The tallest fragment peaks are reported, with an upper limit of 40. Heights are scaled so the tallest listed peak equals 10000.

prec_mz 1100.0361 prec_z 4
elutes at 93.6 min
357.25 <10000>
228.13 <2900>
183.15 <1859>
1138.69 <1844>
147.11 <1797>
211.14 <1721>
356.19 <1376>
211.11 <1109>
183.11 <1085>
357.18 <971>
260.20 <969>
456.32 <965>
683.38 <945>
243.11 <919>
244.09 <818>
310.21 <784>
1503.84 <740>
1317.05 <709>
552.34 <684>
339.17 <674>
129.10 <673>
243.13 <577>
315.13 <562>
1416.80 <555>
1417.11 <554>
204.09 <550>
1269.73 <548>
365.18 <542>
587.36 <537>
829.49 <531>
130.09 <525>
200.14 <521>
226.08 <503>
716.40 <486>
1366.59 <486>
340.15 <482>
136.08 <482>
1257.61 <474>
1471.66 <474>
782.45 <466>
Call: LNQ(+0.98)ATVTSNRPGLFYGQ(+0.98)C(+57.02)SEIC(+57.02)GSNHSFMPIVLEMVPLK (20%); else LNQ(+0.98)ATVTSN(+0.98)RPGLFYGQC(+57.02)SEIC(+57.02)GSNHSFMPIVLEMVPLK (15%); else LNQ(+0.98)ATVTSNRPGLFYGQC(+57.02)SEIC(+57.02)GSN(+0.98)HSFMPIVLEMVPLK (10%); else LNQATVTSN(+0.98)RPGLFYGQ(+0.98)C(+57.02)SEIC(+57.02)GSNHSFMPIVLEMVPLK (10%)
The peaks do not settle the modification site.
Observed mass: 4396.115 Da
Peak assignments under the best match:
129.10  y1-18
130.09  y1-17
136.08  Imm-Y
147.11  y1
183.15  internal PI-28
200.14  a2
211.11  b2-17
211.14  internal PI
228.13  b2
243.13  internal EI
244.09  internal NQ(+0.98)
260.20  y2
310.21  internal PIV
315.13  internal NQ(+0.98)A
339.17  b3-18
340.15  b3-17
357.18  b3
357.25  y3
456.32  y4
552.34  internal PIVLE
587.36  y5
683.38  internal PIVLEM
716.40  y6
829.49  y7
1138.69  y10
1269.73  y11
1416.80  y12
1503.84  y13

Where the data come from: Recorded for this sample: organism: Mus musculus; material: brain; treatment: sialidase. Digestion: trypsin. Acquisition details: instrument Orbitrap Fusion Lumos, fragmentation HCD.